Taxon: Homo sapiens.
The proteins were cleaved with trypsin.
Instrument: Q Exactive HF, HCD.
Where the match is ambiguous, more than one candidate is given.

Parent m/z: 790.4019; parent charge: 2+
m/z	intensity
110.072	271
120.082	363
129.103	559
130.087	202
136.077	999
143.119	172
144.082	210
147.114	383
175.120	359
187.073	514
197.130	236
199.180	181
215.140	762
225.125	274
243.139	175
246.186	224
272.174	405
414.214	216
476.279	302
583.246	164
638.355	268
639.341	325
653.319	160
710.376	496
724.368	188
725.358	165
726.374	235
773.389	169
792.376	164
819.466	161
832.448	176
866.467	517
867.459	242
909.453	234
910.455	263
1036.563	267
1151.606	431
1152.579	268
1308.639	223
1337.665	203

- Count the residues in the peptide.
  Length: 14 residues.

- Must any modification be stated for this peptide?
  Yes. Modification list: formylation on K8.

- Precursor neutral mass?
  From (m/z − 1.00728) × 2 we get 1578.789 Da.

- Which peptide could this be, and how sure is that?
  ELGEDGLK(fo)AYTEVK (confidence 90%)

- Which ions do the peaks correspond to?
  129.10  y1-H2O
130.09  y1-NH3
136.08  Y immonium
147.11  y1
187.07  internal-GE
215.14  a2
225.13  b2-H2O
243.14  b2
246.19  y2
476.28  y4
583.25  b6-H2O
639.34  y5
710.38  y6
866.47  y7
1036.56  y9
1151.61  y10
1337.67  y12

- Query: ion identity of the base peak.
  m/z 136.077 is due to Y immonium, that is, the immonium ion of tyrosine.

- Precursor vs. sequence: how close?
  The m/z should be 790.3961 in theory, so the error is +7.3 ppm.